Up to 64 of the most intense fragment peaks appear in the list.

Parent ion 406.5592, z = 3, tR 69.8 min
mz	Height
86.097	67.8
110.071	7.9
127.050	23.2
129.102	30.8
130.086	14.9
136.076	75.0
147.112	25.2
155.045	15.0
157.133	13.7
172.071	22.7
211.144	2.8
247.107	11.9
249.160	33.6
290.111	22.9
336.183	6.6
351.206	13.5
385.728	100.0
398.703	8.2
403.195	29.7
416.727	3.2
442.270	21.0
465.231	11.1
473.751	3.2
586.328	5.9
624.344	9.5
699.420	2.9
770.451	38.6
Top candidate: GNYIAIRPGEK
Confidence in the match: 99%
Other candidates: none
Mods: none | Monoisotopic mass: 1216.6564 Da | Intensity explained: 67% | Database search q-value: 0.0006 | Source protein: Paraquat-inducible protein B (PP_0599, Q88Q96) | Neutral mass: 1216.656 Da | Order not fixed by the main ion series: G1-N2, A5-I6, R7-E10
Assignments: Imm-L/I at 86.10 | y1-H2O at 129.10 | y1-NH3 at 130.09 | Imm-Y at 136.08 | y1 at 147.11 | b2-NH3 at 155.05 | b2 at 172.07 | y7++ at 385.73 | y8++ at 442.27 | y5 at 586.33 | y7 at 770.45

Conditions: The biological material was derived from Pseudomonas putida KT2440. Sample conditions: strain: PaW85 (KT2440 isogenic); material: whole cells; genotype: rluA deletion; medium: M9 glucose + casamino acids; time: mid-log phase. Digestion: trypsin. The experiment used LTQ Orbitrap XL as its mass spectrometer.